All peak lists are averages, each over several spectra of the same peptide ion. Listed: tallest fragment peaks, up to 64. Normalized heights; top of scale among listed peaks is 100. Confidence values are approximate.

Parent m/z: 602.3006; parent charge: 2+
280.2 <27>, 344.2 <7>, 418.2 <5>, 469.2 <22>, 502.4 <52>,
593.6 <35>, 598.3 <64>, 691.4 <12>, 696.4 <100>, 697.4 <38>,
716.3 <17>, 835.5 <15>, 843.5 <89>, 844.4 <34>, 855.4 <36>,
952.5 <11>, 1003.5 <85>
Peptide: VTC(+57.02)FVGHDIR
Estimated confidence: fairly confident, 90%
Elemental formula: C52H82N16O15S; Theoretical neutral mass: 1202.5866 Da; Protein: DNA-binding transcriptional dual regulator NagC (nagC, P0AF20); Residues: 188-197; Taxon: Escherichia coli
Marked peaks:
344.2 b3-NH3+
502.4 y8++
593.6 parent-H2O++
696.4 y6+
697.4 y6+ 13C
843.5 y7+
844.4 y7+ 13C
1003.5 y8+

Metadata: Organism: Escherichia coli. Peptides were fragmented with HCD. Fragment m/z values are accurate only to about 0.5.